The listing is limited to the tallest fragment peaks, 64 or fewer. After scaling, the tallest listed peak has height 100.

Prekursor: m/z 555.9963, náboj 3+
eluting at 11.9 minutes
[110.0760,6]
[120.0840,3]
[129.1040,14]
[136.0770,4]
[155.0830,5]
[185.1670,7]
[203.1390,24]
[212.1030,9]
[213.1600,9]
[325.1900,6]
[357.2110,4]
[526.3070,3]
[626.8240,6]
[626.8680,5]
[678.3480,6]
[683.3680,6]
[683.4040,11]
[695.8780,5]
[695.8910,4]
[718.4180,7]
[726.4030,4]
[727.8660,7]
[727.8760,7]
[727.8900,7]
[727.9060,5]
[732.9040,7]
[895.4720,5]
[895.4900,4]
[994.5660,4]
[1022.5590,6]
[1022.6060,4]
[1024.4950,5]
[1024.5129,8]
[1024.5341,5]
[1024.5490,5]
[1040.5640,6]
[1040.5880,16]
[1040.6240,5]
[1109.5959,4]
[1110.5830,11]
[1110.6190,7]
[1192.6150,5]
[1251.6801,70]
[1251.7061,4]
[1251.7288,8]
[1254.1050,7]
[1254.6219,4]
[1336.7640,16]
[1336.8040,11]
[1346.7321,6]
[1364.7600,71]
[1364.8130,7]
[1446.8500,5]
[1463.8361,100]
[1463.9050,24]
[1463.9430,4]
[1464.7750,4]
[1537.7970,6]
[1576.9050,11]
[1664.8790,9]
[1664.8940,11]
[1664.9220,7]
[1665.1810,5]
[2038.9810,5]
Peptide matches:
1. VKELQRQASPNIVIA (fairly confident, 90%)
Formula: C73H128N22O22
Monoisotopic mass: 1664.9574 Da
Cleavages seen: 6 of 14
Order not fixed by the main ion series: V1-E3, L4-S9, P10-N11
Peak annotations: y2 = 203.1390 | b3 = 357.2110 | b9 = 1040.5880 | b11 = 1251.6801 | b12 = 1364.7600 | b13 = 1463.8361 | b14 = 1576.9050 | y9-17 = 895.4900 | y10-17^2 = 526.3070 | b9-18 = 1022.5590 | b12-18 = 1346.7321 | a12 = 1336.7640 | int. PN = 212.1030 | int. IV = 213.1600

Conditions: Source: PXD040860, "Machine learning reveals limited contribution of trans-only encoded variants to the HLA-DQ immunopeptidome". This one is from Homo sapiens. Recorded for this sample: run type: fraction series; strain: IHW09090; material: HLA-homozygous B lymphoblastoid cells; medium: RPMI with 15% fetal bovine serum and sodium pyruvate; extract: HLA-DQ-bound peptides (SPVL3 antibody affinity eluate); fraction: RP-HPLC fraction 20. Note that the peptides were measured with no protease digestion. MS used: TripleTOF 5600.